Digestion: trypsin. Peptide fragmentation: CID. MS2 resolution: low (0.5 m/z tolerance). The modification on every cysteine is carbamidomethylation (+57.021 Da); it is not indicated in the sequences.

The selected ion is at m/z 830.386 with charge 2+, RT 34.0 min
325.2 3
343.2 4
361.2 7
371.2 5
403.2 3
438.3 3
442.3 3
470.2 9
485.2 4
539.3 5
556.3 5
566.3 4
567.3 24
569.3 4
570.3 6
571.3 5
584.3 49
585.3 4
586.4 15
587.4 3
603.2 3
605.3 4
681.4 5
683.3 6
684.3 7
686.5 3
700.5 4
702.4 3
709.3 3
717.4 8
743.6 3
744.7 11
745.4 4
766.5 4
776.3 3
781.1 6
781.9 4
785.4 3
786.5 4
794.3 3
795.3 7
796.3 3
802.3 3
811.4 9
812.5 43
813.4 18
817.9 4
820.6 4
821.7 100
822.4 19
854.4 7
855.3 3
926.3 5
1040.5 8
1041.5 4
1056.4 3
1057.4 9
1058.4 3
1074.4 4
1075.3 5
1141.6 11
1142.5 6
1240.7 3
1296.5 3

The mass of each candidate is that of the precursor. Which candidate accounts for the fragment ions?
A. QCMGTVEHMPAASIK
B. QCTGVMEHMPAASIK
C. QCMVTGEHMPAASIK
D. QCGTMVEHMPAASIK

C, i.e. QCMVTGEHMPAASIK. Number of matched b and y ions: 8 for A, 7 for B, 11 for C and 7 for D.

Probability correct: 99%
Peak labels: 403.2: b(3)-NH3 | 569.3: y(6)-NH3 | 586.4: y(6) | 587.4: y(6) iso1 | 603.2: b(5)-NH3 | 700.5: y(7)-NH3 | 717.4: y(7) | 821.7: prec-H2O(2+) | 854.4: y(8) | 855.3: y(8) iso1 | 926.3: b(8)-NH3 | 1040.5: y(10) | 1041.5: y(10) iso1 | 1056.4: b(9)-H2O | 1057.4: b(9)-NH3 | 1058.4: b(9)-NH3 iso1 | 1074.4: b(9) | 1141.6: y(11) | 1142.5: y(11) iso1 | 1240.7: y(12) | 1296.5: b(12)-NH3